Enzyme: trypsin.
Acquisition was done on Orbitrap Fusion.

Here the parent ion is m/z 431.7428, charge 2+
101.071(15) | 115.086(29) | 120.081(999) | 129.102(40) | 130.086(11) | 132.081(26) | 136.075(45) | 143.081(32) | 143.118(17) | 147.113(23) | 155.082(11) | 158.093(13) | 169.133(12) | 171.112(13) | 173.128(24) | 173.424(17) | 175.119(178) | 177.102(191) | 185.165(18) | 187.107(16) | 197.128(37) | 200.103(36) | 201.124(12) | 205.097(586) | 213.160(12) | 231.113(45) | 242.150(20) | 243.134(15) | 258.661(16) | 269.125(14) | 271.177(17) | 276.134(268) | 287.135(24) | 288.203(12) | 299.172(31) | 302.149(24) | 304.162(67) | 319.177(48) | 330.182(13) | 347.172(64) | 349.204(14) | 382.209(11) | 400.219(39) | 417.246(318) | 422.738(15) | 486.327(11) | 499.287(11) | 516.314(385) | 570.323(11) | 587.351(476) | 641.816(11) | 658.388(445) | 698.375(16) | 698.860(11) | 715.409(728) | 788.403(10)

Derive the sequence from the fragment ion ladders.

Precursor at m/z 431.7428 and 2+, hence neutral mass 861.471 Da.

y-ion ladder, read starting at the C-terminus, from H2O plus a proton (19.018):
y1 175.119: +156.101 = R
y2 304.162: +129.043 = E
y3 417.246: +113.084 = L/I
y4 516.314: +99.068 = V
y5 587.351: +71.037 = A
y6 658.388: +71.037 = A
y7 715.409: +57.021 = G
What is left from the last y ion to MH+: 147.07 = F

Stepping through the b ions from the N-terminus, beginning from a proton (1.007):
b2 205.097: +204.090 = a gap (could be F + G, in either order)
b3 276.134: +71.037 = A
b4 347.172: +71.038 = A

FGAAVLER matches; calculated mass 861.471 Da. The ladders do not distinguish L from I.

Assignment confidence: almost certain
Ion assignments: 175.119 [y(1)], 304.162 [y(2)], 417.246 [y(3)], 516.314 [y(4)], 258.661 [y(4)++], 587.351 [y(5)], 658.388 [y(6)], 715.409 [y(7)], 205.097 [b(2)], 276.134 [b(3)], 347.172 [b(4)], 158.093 [y(1)-NH3], 287.135 [y(2)-NH3], 400.219 [y(3)-NH3], 499.287 [y(4)-NH3], 570.323 [y(5)-NH3], 349.204 [y(7)-H2O++], 177.102 [a(2)], 319.177 [a(4)], 422.738 [precursor-H2O++], 115.086 [int. AA-CO], 143.081 [int. AA], 143.118 [int. AV-CO], 171.112 [int. AV], 185.165 [int. VL-CO], 200.103 [int. GAA], 213.160 [int. VL], 242.150 [int. AAV], 243.134 [int. LE], 299.172 [int. GAAV], 120.081 [immonium F]